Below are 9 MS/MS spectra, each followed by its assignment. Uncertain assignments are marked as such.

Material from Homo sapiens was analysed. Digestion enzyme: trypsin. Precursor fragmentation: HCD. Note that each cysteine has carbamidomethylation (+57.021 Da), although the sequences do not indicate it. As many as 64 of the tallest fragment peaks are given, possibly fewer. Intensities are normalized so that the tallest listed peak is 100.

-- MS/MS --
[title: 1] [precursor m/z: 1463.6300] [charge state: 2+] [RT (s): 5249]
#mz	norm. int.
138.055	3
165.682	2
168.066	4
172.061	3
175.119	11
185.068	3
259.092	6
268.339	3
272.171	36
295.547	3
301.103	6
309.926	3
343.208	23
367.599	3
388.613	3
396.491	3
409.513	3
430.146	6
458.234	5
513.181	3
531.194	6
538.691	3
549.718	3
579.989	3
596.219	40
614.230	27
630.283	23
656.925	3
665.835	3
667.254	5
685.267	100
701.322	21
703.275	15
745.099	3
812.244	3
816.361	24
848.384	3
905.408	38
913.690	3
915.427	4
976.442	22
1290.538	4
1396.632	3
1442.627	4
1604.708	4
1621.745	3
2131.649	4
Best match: (+42.01)-M(+15.99)DDDIAALVVDNGSGMCKAGFAGDDAPR (0.60); or (+42.01)-MDDDIAALVVDNGSGM(+15.99)CKAGFAGDDAPR (0.30)
Taxon: Homo sapiens
Fragment ions, taking the likeliest candidate: y9 = 905.408, y2 = 272.171, y3 = 343.208, y6 = 630.283, y10 = 976.442, y7 = 701.322, y1 = 175.119, y4 = 458.234, y8 = 848.384

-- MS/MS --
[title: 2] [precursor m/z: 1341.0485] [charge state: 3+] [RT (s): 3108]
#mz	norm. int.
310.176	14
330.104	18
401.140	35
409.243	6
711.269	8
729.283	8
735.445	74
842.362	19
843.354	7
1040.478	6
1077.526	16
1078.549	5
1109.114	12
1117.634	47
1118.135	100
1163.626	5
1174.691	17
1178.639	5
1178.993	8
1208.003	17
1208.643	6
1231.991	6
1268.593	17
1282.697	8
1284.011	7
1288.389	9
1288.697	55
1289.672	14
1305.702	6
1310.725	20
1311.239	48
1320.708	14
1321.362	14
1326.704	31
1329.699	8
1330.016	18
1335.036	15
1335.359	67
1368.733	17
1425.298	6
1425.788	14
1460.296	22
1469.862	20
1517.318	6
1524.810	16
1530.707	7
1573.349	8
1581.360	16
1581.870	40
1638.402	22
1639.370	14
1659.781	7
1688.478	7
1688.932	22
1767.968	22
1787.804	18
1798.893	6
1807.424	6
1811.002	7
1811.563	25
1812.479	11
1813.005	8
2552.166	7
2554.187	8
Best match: (+43.01)-DGNASGTTLLEALDCILPPTRPTDKPLRLPLQDVYK (0.90)
Precursor error: +6.1 ppm; Share of listed intensity explained: 50%
Fragment ions: y19(2+) M+1 = 1118.135, y12(2+) = 735.445, precursor-17(3+) = 1335.359, y19(2+) = 1117.634, y27(2+) M+1 = 1581.870, b4 = 401.140, y25(2+) = 1460.296, y22(2+) = 1310.725, y12 = 1469.862, b9-18 = 842.362, b3 = 330.104, b13-18 = 1268.593, y27(2+) = 1581.360, y26(2+) = 1524.810, precursor-18(3+) = 1335.036, y2 = 310.176, y19-17(2+) = 1109.114, b8-18 = 729.283, y32(2+) = 1811.002, b9-17 = 843.354, y3 = 409.243

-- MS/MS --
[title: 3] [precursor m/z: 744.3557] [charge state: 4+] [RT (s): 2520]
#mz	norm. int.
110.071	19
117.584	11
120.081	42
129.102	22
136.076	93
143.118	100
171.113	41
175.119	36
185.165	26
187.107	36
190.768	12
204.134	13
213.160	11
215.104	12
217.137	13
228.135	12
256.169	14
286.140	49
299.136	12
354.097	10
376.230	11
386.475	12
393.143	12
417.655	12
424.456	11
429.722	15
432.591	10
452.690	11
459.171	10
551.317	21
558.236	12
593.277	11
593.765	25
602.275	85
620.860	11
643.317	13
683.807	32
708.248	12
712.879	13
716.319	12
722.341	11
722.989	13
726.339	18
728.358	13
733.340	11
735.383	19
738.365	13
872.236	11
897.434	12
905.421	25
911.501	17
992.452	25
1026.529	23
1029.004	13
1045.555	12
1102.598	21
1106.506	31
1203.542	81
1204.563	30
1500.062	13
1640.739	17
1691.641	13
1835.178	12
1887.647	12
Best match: GLDVEDVKFVINYDYPNSSEDYVHR at M+1 (0.90)
Share of listed intensity explained: 62%; Taxon: Homo sapiens
Fragment ions: a2 = 143.118, Y immonium = 136.076, y10(2+) = 602.275, y10 = 1203.542, b3 = 286.140, F immonium = 120.081, b2 = 171.113, y1 = 175.119, DV-28 internal = 187.107, y11(2+) = 683.807, y9 = 1106.506, VI-28 internal = 185.165, y7 = 905.421, y8 = 992.452, y10-17(2+) = 593.765, b10 = 1102.598, H immonium = 110.071, b7 = 728.358, b13-17(2+) = 738.365, DV internal = 215.104, PNS internal = 299.136, NYD internal = 393.143, IN internal = 228.135, y10-18(2+) = 593.277, VI internal = 213.160, DVED internal = 459.171

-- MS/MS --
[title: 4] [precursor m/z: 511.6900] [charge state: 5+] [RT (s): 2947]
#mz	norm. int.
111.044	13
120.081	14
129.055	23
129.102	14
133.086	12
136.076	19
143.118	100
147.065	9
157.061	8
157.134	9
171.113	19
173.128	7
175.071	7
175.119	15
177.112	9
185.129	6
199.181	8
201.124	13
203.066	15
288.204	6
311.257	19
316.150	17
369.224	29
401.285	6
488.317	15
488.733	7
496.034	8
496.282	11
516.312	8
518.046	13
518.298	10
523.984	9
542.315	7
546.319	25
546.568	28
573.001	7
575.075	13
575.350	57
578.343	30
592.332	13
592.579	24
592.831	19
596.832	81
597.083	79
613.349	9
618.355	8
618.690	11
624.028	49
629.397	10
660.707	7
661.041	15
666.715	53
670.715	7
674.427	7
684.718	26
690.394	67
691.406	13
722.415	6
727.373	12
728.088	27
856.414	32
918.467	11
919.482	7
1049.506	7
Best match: GISDLAQHYLMRANITAIRRVR (0.90)
Precursor error: +2.4 ppm; Share of listed intensity explained: 33%; Taxon: Homo sapiens
Fragment ions: a2 = 143.118, y17(3+) = 690.394, y16(3+) = 666.715, y15(3+) = 624.028, y14(3+) = 578.343, y18(3+) = 728.088, b2 = 171.113, Y immonium = 136.076, ISD internal = 316.150, y1 = 175.119, y13(3+) = 523.984

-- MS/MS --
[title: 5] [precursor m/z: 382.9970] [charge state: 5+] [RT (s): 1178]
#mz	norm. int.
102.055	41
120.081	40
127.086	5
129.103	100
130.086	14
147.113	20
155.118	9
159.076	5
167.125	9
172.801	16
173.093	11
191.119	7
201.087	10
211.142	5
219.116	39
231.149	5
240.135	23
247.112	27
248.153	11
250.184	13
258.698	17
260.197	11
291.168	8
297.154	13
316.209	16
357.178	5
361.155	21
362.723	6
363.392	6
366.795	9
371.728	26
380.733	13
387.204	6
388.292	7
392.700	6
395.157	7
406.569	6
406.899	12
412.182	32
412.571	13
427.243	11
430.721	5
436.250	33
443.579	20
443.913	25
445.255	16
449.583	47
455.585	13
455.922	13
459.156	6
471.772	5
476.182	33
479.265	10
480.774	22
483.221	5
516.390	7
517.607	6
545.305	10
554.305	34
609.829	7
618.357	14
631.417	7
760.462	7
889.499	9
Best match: M(+15.99)VNDAEKFAEEDKKLK (0.99)
Precursor error: +1.6 ppm; Share of listed intensity explained: 74%; Taxon: Homo sapiens
Fragment ions: y1-18 = 129.103, E immonium = 102.055, F immonium = 120.081, a2 = 219.116, y9(2+) = 554.305, y7-18(2+) = 436.250, b4 = 476.182, b4-64 = 412.182, b2 = 247.112, y6-18(2+) = 371.728, y8(2+) = 480.774, b3 = 361.155, y1 = 147.113, y4(2+) = 258.698, y7(2+) = 445.255, y4(3+) = 172.801, y5(2+) = 316.209, y1-17 = 130.086, y10(2+) = 618.357, y10(3+) = 412.571, y11(3+) M+1 = 455.922, b3-64 = 297.154, y11(3+) = 455.585, y6(2+) = 380.733, y4-17(2+) = 250.184, AE-28 internal = 173.093, y2 = 260.197, y12(3+) = 479.265, y9-18(2+) = 545.305, AE internal = 201.087, y7 = 889.499, y6 = 760.462, y3 = 388.292, y4 = 516.390, y5 = 631.417, b4-17 = 459.156, y13(3+) = 517.607, y8-18(2+) = 471.772, y5(3+) = 211.142, b5-64 = 483.221

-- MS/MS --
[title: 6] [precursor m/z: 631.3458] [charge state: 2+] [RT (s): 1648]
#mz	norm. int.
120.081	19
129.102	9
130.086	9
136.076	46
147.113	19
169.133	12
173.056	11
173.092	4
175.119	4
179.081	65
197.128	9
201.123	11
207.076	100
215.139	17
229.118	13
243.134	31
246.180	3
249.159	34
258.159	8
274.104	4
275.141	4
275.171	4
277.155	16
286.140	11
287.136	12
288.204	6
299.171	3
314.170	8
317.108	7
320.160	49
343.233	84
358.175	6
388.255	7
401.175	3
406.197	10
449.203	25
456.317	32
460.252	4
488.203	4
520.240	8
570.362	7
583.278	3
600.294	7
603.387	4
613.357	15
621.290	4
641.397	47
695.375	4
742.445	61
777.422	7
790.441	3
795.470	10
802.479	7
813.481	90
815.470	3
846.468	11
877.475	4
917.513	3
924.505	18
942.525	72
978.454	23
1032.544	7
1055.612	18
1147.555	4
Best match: (+43.01)-YLEATGQLPVK (0.99)
Precursor error: +4.5 ppm; Share of listed intensity explained: 75%; Taxon: Homo sapiens
Fragment ions: b1 = 207.076, y8 = 813.481, y3 = 343.233, y9 = 942.525, a1 = 179.081, y7 = 742.445, b2 = 320.160, y6 = 641.397, Y immonium = 136.076, y4 = 456.317, LE internal = 243.134, b3 = 449.203, y1 = 147.113, y10 = 1055.612, y9-18 = 924.505, LE-28 internal = 215.139, TGQ internal = 287.136, PV-28 internal = 169.133, y8-18 = 795.470, y1-17 = 130.086, PV internal = 197.128, y1-18 = 129.102, b4 = 520.240, LEA internal = 314.170, ATGQ internal = 358.175, AT internal = 173.092, b5 = 621.290, GQL internal = 299.171, y2 = 246.180

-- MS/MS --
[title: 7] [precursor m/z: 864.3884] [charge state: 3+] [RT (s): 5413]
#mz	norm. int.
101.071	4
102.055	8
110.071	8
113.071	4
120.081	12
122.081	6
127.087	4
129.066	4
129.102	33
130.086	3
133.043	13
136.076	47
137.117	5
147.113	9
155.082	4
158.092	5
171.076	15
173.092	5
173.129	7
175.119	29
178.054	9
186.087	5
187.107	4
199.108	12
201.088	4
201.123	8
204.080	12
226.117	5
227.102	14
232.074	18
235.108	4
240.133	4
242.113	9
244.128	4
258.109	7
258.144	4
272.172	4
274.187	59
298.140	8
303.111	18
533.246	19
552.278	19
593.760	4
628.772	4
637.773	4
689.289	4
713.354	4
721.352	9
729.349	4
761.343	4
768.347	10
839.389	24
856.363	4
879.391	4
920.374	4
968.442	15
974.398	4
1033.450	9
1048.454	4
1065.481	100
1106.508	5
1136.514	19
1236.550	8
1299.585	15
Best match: CAAEEKCLASTAYAPEATDYDVR (0.99)
Precursor error: +4.6 ppm; Share of listed intensity explained: 69%; Taxon: Homo sapiens
Fragment ions: y9 = 1065.481, y2 = 274.187, Y immonium = 136.076, y1 = 175.119, y7 = 839.389, y10 = 1136.514, y4 = 552.278, y9(2+) = 533.246, b3 = 303.111, b2 = 232.074, y11 = 1299.585, y8 = 968.442, PE internal = 227.102, a1 = 133.043, PE-28 internal = 199.108, a2 = 204.080, y6 = 768.347, b9 = 1033.450, APE internal = 298.140, E immonium = 102.055, y1-17 = 158.092, TA internal = 173.092, AY internal = 235.108, b12-18(2+) = 637.773, y9-17 = 1048.454, EK internal = 258.144, AE internal = 201.088, EK-18 internal = 240.133, b6 = 689.289, TA-18 internal = 155.082

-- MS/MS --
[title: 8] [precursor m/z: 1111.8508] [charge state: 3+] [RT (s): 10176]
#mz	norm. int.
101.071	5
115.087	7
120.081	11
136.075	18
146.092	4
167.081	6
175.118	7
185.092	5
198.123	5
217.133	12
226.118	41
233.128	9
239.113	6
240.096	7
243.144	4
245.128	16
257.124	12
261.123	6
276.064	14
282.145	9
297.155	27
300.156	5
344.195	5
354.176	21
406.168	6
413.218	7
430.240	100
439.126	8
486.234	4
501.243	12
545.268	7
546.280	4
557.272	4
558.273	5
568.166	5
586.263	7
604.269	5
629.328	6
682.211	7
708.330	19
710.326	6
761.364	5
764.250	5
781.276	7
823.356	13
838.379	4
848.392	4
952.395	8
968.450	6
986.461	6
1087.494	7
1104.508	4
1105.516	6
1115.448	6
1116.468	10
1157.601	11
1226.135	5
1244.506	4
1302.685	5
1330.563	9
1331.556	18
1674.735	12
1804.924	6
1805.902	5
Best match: QQPSYPQQFPYPQAPFVSQYEN(+0.98)YDPASR (0.90)
Precursor error: +7.6 ppm; Share of listed intensity explained: 64%; Taxon: Homo sapiens
Fragment ions: y4 = 430.240, QP internal = 226.118, PQA internal = 297.155, b3 = 354.176, y6 = 708.330, Y immonium = 136.075, FP internal = 245.128, y7 = 823.356, PQQF internal = 501.243, FP-28 internal = 217.133, b2 = 257.124, F immonium = 120.081, YP-28 internal = 233.128, y8 = 952.395, b2-17 = 240.096, y5 = 545.268, y1 = 175.118, b5-18 = 586.263, PS-18 internal = 167.081, b2-18 = 239.113, YP internal = 261.123, QP-28 internal = 198.123, PQQFPY internal = 761.364, a1 = 101.071, b5 = 604.269, PFV internal = 344.195, PS internal = 185.092, PYPQA internal = 557.272, b9 = 1104.508, PYPQ internal = 486.234

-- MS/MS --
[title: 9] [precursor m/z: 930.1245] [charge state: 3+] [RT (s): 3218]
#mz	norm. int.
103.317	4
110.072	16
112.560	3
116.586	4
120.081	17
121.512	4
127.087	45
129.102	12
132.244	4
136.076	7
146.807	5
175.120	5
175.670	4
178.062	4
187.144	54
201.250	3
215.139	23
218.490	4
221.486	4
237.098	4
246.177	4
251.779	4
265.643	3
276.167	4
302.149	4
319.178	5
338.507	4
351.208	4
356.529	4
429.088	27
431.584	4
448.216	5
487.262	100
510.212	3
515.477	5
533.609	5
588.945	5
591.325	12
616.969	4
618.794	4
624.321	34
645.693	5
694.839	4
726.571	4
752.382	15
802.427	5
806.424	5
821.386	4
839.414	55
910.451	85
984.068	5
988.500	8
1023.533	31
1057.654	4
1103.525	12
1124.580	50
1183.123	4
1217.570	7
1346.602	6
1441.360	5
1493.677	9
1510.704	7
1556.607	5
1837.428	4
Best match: TLYGRPNWDNEFK(+43.01)TIASQHPNTR (0.99)
Precursor error: +1.4 ppm; Share of listed intensity explained: 70%; Taxon: Homo sapiens
Fragment ions: y4 = 487.262, y8 = 910.451, y7 = 839.414, a2 = 187.144, y10 = 1124.580, y5 = 624.321, y9 = 1023.533, b2 = 215.139, F immonium = 120.081, H immonium = 110.072, y6 = 752.382, b5 = 591.325, b9 = 1103.525, b12 = 1493.677, b8 = 988.500, Y immonium = 136.076, b10 = 1217.570, b11 = 1346.602, y1 = 175.120, FK(+43.01) internal = 319.178, EFK(+43.01) internal = 448.216, b7 = 802.427, y2 = 276.167